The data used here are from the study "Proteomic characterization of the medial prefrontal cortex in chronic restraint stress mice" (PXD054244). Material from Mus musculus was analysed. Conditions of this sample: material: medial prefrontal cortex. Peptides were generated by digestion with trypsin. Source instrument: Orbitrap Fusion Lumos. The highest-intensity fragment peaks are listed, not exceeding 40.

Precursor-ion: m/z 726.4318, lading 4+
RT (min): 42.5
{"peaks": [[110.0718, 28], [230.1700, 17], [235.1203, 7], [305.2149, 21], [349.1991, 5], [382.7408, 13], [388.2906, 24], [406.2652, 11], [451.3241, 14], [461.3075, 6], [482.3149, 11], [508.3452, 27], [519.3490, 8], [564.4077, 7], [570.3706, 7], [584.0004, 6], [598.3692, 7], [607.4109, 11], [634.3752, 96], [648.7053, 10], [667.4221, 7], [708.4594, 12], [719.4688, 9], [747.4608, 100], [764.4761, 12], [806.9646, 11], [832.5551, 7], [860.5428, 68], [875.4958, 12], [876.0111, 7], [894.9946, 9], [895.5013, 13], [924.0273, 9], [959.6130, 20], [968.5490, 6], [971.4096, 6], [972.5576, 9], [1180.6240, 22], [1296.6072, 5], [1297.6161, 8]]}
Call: [+304.2071]-TLDLLVPPHK[+304.2071]PDEMTVGK[+304.2071]
Estimated probability: 99%
Molecular formula: C113[13C]21H223N25[15N]6O36S | Monoisotopic mass: 2901.6819 Da | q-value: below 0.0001 | Measured neutral mass: 2901.698 Da | Residues whose order the peaks leave open: P11-D12, E13-M14
Annotation: 110.0718 (imm(H)), 235.1203 (int PH), 305.2149 (intact tag), 406.2652 (b1), 451.3241 (y1), 508.3452 (y2), 519.3490 (b2), 570.3706 (int HK[+304.2071]), 584.0004 (y10(3+)), 607.4109 (y3), 634.3752 (b3), 648.7053 (y12(3+)), 667.4221 (int PHK[+304.2071]), 708.4594 (y4), 719.4688 (a4), 747.4608 (b4), 764.4761 (int PPHK[+304.2071]), 806.9646 (y9(2+)), 832.5551 (a5), 860.5428 (b5), 875.4958 (y10(2+)), 924.0273 (y11(2+)), 959.6130 (b6), 968.5490 (y6), 972.5576 (y12(2+)), 1180.6240 (y8)